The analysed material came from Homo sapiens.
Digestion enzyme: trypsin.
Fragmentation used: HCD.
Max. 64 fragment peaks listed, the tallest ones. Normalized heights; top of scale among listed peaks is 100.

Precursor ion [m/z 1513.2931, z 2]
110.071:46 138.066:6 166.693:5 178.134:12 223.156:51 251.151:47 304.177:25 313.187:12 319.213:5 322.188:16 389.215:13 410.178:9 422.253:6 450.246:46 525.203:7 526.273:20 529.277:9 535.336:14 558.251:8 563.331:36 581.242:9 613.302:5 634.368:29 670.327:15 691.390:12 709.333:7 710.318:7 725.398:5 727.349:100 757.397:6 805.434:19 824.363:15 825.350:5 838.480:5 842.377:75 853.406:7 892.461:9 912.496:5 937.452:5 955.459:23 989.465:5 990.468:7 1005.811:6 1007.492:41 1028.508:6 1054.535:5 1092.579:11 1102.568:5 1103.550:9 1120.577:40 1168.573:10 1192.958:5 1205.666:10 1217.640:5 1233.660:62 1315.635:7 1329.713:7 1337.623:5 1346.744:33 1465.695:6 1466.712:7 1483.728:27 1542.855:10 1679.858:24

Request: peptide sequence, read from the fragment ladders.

The precursor at m/z 1513.2931, charge 2+, has a neutral mass of 3024.572 Da.

y ions: C-terminus first, starting mass water plus a proton (19.018):
y ion 389.215: +370.197 = a gap of unknown composition
y ion 526.273: +137.058 = H
y ion 613.302: +87.029 = S
y ion 670.327: +57.025 = G
y ion 727.349: +57.022 = G
y ion 842.377: +115.028 = a gap consistent with D
y ion 955.459: +113.082 = L/I
y ion 1054.535: +99.076 = V
y ion 1168.573: +114.038 = N
y ion 1315.635: +147.062 = F
y ion 1483.728: +168.093 = perhaps A + P (order unknown)
y ion 1679.858: +196.130 = perhaps P + V (order unknown)
Delta mass, final y ion to intact peptide (MH+): 1345.72 = a gap of unknown composition

b ladder, starting at 1.007 for a proton, read from the N-terminus:
b2 251.151: +250.144 = perhaps H + L/I (order unknown)
b3 322.188: +71.037 = A
b4 450.246: +128.058 = Q
b5 563.331: +113.085 = L/I
b6 634.368: +71.037 = A
b7 691.390: +57.022 = G
b8 805.434: +114.044 = N
b9 892.461: +87.027 = S
b10 1007.492: +115.031 = D
b11 1120.577: +113.085 = L/I
b12 1233.660: +113.083 = L/I
b13 1346.744: +113.084 = L/I
b15 1542.855: +196.111 = perhaps P + V (order unknown)

These singly charged ions give only part of the sequence: [250.144 Da]AQLAGNSDLLL[196.111 Da][168.093 Da]FNVL[115.028 Da]GGSH[370.197 Da]. Read L as L or I.

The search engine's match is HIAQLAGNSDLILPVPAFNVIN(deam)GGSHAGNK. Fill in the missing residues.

250.144: HI, 250.143 by calculation
196.111: PV, 196.121 by calculation
168.093: PA, 168.090 by calculation
115.028: N(deam), 115.027 by calculation
370.197: AGNK, 370.196 by calculation
The peptide's calculated mass is 3024.578 Da.

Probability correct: 0.99
Labelled peaks: 110.071 imm(H) | 223.156 a2 | 251.151 b2 | 304.177 b3-H2O | 313.187 internal IAQ | 322.188 b3 | 389.215 y4 | 422.253 a4 | 450.246 b4 | 526.273 y5 | 529.277 internal PAFNV | 535.336 a5 | 563.331 b5 | 613.302 y6 | 634.368 b6 | 670.327 y7 | 691.390 b7 | 709.333 y8-H2O | 710.318 y8-NH3 | 727.349 y8 | 805.434 b8 | 824.363 y9-H2O | 825.350 y9-NH3 | 842.377 y9 | 892.461 b9 | 937.452 y10-H2O | 955.459 y10 | 990.468 b10-NH3 | 1007.492 b10 | 1054.535 y11 | 1092.579 a11 | 1102.568 b11-H2O | 1103.550 b11-NH3 | 1120.577 b11 | 1168.573 y12 | 1205.666 a12 | 1233.660 b12 | 1315.635 y13 | 1329.713 b13-NH3 | 1346.744 b13 | 1466.712 y15-NH3 | 1483.728 y15 | 1542.855 b15 | 1679.858 y17